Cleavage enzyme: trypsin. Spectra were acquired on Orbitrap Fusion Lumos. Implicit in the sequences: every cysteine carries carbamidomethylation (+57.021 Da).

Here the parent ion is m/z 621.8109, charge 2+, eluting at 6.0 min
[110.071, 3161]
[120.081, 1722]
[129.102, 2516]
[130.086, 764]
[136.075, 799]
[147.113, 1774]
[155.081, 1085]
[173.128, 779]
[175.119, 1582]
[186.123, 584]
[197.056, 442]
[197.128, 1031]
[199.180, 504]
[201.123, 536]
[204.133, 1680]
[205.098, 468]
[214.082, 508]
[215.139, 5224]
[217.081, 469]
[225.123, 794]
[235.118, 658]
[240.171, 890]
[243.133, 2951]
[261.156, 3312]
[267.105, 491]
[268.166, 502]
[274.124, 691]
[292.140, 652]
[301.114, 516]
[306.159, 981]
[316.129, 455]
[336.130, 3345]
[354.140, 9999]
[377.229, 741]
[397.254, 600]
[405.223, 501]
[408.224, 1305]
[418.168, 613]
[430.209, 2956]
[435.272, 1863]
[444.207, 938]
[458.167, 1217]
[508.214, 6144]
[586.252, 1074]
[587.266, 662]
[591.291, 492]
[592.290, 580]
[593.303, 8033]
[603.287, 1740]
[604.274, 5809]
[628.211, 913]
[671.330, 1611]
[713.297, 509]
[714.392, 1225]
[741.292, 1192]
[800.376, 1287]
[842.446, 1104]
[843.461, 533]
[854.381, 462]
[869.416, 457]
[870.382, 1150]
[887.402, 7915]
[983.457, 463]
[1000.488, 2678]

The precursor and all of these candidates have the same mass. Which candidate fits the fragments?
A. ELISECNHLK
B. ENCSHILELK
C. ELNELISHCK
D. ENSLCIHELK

Candidate A.

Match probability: 0.99
Fragment ions: 110.071: imm. H | 129.102: y(1)-H2O | 130.086: y(1)-NH3 | 147.113: y(1) | 215.139: a(2) | 225.123: b(2)-H2O | 243.133: b(2) | 397.254: y(3) | 444.207: y(7)++ | 671.330: y(5) | 800.376: y(6) | 870.382: y(7)-NH3 | 887.402: y(7) | 983.457: y(8)-NH3 | 1000.488: y(8)